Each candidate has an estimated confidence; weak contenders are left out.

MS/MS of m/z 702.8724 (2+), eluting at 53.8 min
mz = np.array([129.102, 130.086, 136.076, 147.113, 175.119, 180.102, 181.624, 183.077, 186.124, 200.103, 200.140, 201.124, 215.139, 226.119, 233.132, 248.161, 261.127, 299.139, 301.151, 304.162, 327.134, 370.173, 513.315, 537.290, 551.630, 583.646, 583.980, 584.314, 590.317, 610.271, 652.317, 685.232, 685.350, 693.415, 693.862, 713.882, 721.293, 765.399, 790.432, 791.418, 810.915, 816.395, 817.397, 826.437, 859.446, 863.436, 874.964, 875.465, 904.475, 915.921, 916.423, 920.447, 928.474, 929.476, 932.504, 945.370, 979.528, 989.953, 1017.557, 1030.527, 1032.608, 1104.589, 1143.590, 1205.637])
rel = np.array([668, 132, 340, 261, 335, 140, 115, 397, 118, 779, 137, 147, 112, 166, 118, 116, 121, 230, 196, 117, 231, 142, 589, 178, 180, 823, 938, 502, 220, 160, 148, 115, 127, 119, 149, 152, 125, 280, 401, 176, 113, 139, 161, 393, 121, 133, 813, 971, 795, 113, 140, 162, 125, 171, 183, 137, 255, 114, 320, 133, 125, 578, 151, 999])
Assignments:
ion	m/z
y1-H2O	129.102
y1-NH3	130.086
y1	147.113
b2-NH3	183.077
b2	200.103
y2	248.161
b3	301.151
b4-H2O	370.173
y5	590.317
parent-H2O 2+	693.862
y7	790.432
y8	904.475
b9	929.476
y9	1017.557
y10	1104.589
y11	1205.637
Putative peptide: AQTSLNSLNDLTK
Reliability: firm
Mods: none | Chemical formula: C58H101N17O23 | Explained intensity: 35% | Backbone bonds with an ion: 9 of 12

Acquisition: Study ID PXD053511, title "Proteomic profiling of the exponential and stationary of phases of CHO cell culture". Organism(s): Cricetulus griseus. Sample details: strain: CHO-K1GS (non-antibody producing); material: cell pellet; medium: CD FortiCHO with 4 mM L-glutamine; treatment: cycloheximide before harvest; dose: 100 µg/ml for 5 min; time: 96 h (exponential phase). Enzyme used for proteolysis: trypsin. MS instrument: Orbitrap Eclipse | fragmentation: HCD.